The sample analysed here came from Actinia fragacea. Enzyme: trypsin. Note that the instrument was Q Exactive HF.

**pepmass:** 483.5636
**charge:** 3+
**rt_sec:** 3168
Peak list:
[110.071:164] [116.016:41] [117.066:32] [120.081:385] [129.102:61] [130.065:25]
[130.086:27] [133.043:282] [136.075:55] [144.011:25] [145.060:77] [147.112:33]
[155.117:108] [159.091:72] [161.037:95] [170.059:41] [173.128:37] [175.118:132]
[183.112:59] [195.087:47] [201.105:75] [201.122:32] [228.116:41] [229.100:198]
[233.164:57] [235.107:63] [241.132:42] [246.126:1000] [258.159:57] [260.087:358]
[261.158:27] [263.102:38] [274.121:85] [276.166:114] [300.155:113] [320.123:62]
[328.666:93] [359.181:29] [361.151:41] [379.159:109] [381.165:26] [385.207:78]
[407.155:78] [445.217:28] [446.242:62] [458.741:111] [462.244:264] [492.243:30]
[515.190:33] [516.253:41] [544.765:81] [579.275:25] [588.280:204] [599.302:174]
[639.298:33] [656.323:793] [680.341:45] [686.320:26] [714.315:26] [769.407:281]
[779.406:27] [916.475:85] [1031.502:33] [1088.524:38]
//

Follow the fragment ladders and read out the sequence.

At charge 3+, a precursor m/z of 483.5636 gives a neutral mass of 1447.669 Da.

The y series is read from the C-terminus and starts from water plus a proton (19.018):
y1 175.118: +156.100 = R
y2 276.166: +101.048 = T
y3 462.244: +186.078 = W
y4 599.302: +137.058 = H
y5 656.323: +57.021 = G
y6 769.407: +113.084 = L/I
y7 916.475: +147.068 = F
y8 1031.502: +115.027 = D
y9 1088.524: +57.022 = G
From the final y ion to the whole peptide (MH+): 360.15 = a gap of unknown composition

Reading the b ions from the N-terminus, with a proton (1.007) as the start:
b2 274.121: +273.114 = a gap consistent with C(+57.02) + L/I, or S + W
b3 361.151: +87.030 = S

Partial sequence: (273.114 Da)SGDFLGHWTR. Leu and Ile weigh the same, so both are written L.

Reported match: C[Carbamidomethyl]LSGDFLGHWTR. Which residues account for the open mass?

273.114: C[Carbamidomethyl]L, 273.115 by calculation
Its calculated mass is 1447.667 Da, and the precursor gives 1447.669.

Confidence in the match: near certain
Marked peaks: {"110.071": "H immonium", "117.066": "SG-CO internal", "120.081": "F immonium", "133.043": "a1", "145.060": "SG internal", "159.091": "W immonium", "173.128": "LS-CO internal", "175.118": "y1", "183.112": "LS-H2O internal", "195.087": "GH internal", "201.122": "LS internal", "233.164": "FL-CO internal", "235.107": "DF-CO internal", "246.126": "a2", "260.087": "SGD internal", "261.158": "FL internal", "263.102": "DF internal", "274.121": "b2", "276.166": "y2", "300.155": "y4++", "320.123": "GDF internal", "328.666": "y5++", "361.151": "b3", "381.165": "GHW internal", "385.207": "y6++", "407.155": "SGDF internal", "445.217": "y3-NH3", "458.741": "y7++", "462.244": "y3", "515.190": "b5-H2O", "516.253": "y8++", "544.765": "y9++", "579.275": "y10-H2O++", "588.280": "y10++", "599.302": "y4", "639.298": "y5-NH3", "656.323": "y5", "769.407": "y6", "916.475": "y7", "1031.502": "y8", "1088.524": "y9"}